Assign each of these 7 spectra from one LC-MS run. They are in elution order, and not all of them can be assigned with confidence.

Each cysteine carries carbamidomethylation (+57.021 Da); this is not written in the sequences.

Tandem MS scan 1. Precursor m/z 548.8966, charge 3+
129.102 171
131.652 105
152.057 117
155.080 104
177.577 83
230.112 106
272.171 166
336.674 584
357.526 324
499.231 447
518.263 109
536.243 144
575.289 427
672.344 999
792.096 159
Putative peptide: DHS(+79.97)PPSQGSPGNSAAR
P(correct): 0.50
Runners-up: DHSPPS(+79.97)QGSPGNSAAR (confidence 0.05); DHSPPSQGS(+79.97)PGNSAAR (confidence 0.05)
Neutral mass: 1643.668 Da
Ion assignments for the first candidate: 518.263 (y5) | 575.289 (y6 +G) | 672.344 (y7 +P) | 336.674 (y7^2+) | 155.080 (PG internal) | 230.112 (SAA internal)

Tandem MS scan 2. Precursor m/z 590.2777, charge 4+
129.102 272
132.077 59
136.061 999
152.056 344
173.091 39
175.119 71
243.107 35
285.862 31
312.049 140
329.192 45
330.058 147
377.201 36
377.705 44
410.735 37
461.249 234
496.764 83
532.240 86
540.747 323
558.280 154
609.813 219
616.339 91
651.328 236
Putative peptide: NQEASLGMKT(+79.97)PEAPAHSEKPR
P(correct): 0.80
Runners-up: NQEAS(+79.97)LGMKTPEAPAHSEKPR (confidence 0.05)
Source protein: SPATS2-like protein (SPATS2L, Q9NUQ6); Neutral mass: 2357.082 Da
Ion assignments for the first candidate: 175.119 (y1 +R) | 616.339 (y5) | 377.201 (y6^2+ +H) | 461.249 (y8^2+ +PA) | 496.764 (y9^2+ +A) | 609.813 (y11^2+ +PE) | 243.107 (b2 +NQ) | 651.328 (y12-H3PO4^2+)

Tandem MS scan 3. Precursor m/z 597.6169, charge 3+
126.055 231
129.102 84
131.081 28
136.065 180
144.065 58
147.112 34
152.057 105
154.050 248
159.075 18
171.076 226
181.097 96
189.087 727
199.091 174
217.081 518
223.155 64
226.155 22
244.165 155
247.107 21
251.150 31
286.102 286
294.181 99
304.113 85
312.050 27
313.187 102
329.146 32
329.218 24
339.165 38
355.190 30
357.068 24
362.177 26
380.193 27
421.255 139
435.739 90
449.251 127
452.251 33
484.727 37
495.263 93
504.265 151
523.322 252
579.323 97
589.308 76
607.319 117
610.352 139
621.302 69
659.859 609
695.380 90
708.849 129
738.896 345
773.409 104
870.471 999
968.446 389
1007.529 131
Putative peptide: SESAPTLHPYSPLS(+79.97)PK
P(correct): 0.99
Runners-up: none
Precursor error: +0.0 ppm; Intensity explained: 71%; Cleavages seen: 7 of 15; Source protein: RelA-associated inhibitor (PPP1R13L, Q8WUF5); Neutral mass: 1789.829 Da
Ion assignments: 147.112 (y1 +K) | 244.165 (y2 +P) | 621.302 (y5 +PLS(+79.97)) | 968.446 (y8 +PYS) | 484.727 (y8^2+) | 708.849 (y12^2+) | 217.081 (b2 +SE) | 304.113 (b3 +S) | 129.102 (y1-H2O) | 226.155 (y2-H2O) | 313.187 (y3-H3PO4) | 523.322 (y5-H3PO4) | 610.352 (y6-H3PO4) | 870.471 (y8-H3PO4) | 435.739 (y8-H3PO4^2+) | 1007.529 (y9-H3PO4) | 504.265 (y9-H3PO4^2+) | 659.859 (y12-H3PO4^2+) | 695.380 (y13-H3PO4^2+) | 738.896 (y14-H3PO4^2+) | 286.102 (b3-H2O) | 189.087 (a2) | 131.081 (SA-CO internal) | 159.075 (SA internal) | 223.155 (LH-CO internal) | 251.150 (LH internal) | 449.251 (PTLH internal)

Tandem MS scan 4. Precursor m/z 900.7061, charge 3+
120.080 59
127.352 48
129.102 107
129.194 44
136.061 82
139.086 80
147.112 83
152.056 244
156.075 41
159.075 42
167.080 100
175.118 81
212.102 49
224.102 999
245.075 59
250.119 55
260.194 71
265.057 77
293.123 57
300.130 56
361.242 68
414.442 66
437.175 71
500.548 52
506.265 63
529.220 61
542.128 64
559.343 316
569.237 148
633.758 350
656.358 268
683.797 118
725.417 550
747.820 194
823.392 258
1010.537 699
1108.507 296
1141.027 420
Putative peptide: S(+79.97)PGSGSQSSGWHEVEPGMPS(+79.97)PTTLK
P(correct): 0.85
Runners-up: none
Precursor error: -0.4 ppm; Intensity explained: 73%; Cleavages seen: 7 of 24; Source protein: Nuclear factor 1 A-type (NFIA, Q12857); Neutral mass: 2699.096 Da
Ion assignments: 147.112 (y1 +K) | 260.194 (y2 +L) | 361.242 (y3 +T) | 559.343 (y5 +PT) | 823.392 (y7 +PS(+79.97)) | 1108.507 (y10 +PGM) | 265.057 (b2 +S(+79.97)P) | 129.102 (y1-H2O) | 725.417 (y7-H3PO4) | 1010.537 (y10-H3PO4) | 1141.027 (y22-H3PO4^2+) | 167.080 (b2-H3PO4) | 224.102 (b3-H3PO4) | 569.237 (b12-H3PO4^2+) | 633.758 (b13-H3PO4^2+) | 747.820 (b15-H3PO4^2+)

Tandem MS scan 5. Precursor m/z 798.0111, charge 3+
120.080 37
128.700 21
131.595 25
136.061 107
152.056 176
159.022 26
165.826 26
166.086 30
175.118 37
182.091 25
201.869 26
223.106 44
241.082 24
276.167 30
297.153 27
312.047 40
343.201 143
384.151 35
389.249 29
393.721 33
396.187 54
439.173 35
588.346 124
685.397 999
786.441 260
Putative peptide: SS(+79.97)SLGSYDDEQEDLTPAQLTR
P(correct): 0.20
Runners-up: SSS(+79.97)LGSYDDEQEDLTPAQLTR (confidence 0.20); SSSLGS(+79.97)YDDEQEDLTPAQLTR (confidence 0.20); S(+79.97)SSLGSYDDEQEDLTPAQLTR (confidence 0.15)
Neutral mass: 2391.011 Da
Ion assignments for the first candidate: 175.118 (y1 +R) | 276.167 (y2 +T) | 389.249 (y3 +L) | 588.346 (y5 +AQ) | 685.397 (y6 +P) | 343.201 (y6^2+) | 786.441 (y7 +T) | 393.721 (y7^2+) | 297.153 (PAQ internal)

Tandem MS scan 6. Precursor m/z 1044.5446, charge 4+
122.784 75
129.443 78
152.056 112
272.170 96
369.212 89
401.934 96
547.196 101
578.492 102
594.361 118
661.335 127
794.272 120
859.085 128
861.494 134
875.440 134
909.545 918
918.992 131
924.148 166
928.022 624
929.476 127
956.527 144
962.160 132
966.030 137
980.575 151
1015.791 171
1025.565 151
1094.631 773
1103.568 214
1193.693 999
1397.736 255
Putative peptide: KPGTPLPPPATSPSS(+79.97)PRPLS(+79.97)PVPHVNNVVNAPLSINIPR
P(correct): 0.15
Runners-up: KPGTPLPPPATS(+79.97)PSSPRPLS(+79.97)PVPHVNNVVNAPLSINIPR (confidence 0.15); KPGTPLPPPATS(+79.97)PSS(+79.97)PRPLSPVPHVNNVVNAPLSINIPR (confidence 0.10)
Neutral mass: 4174.149 Da
Ion assignments for the first candidate: 272.170 (y2 +PR) | 909.545 (y8) | 980.575 (y9 +A) | 1094.631 (y10 +N) | 1193.693 (y11 +V) | 1025.565 (y19^2+) | 594.361 (b6) | 918.992 (y17-NH3^2+) | 1397.736 (b15-H3PO4) | 369.212 (GTPL internal) | 661.335 (PHVNNV internal)

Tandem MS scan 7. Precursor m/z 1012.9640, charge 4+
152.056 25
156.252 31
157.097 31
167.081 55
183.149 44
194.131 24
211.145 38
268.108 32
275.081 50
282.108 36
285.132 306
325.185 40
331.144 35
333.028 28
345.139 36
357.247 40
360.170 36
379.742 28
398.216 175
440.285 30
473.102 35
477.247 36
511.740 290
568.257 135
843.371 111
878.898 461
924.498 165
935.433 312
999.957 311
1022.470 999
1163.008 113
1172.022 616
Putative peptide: FHINWDNNMDRLEAIETQDPSLGCGLPLNCT(+79.97)PIK
P(correct): 0.90
Runners-up: none
Precursor error: -1.2 ppm; Intensity explained: 89%; Cleavages seen: 9 of 33; Source protein: Histone chaperone ASF1B (ASF1B, Q9NVP2); Neutral mass: 4047.827 Da
Ion assignments: 357.247 (y3 +PIK) | 1022.470 (y8) | 511.740 (y8^2+) | 285.132 (b2 +FH) | 398.216 (b3 +I) | 843.371 (b13^2+) | 878.898 (b14^2+ +A) | 935.433 (b15^2+ +I) | 999.957 (b16^2+ +E) | 1172.022 (b19^2+ +TQD) | 440.285 (y4-H3PO4) | 924.498 (y8-H3PO4) | 1163.008 (b19-H2O^2+) | 183.149 (LP-CO internal) | 211.145 (LP internal) | 275.081 (NC internal) | 325.185 (PLN internal) | 331.144 (LGC internal) | 345.139 (TQD internal)

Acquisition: Sample from Homo sapiens. Experimental condition: material: cancer cell line. Cleaved with trypsin. For these measurements the instrument was Q Exactive Plus.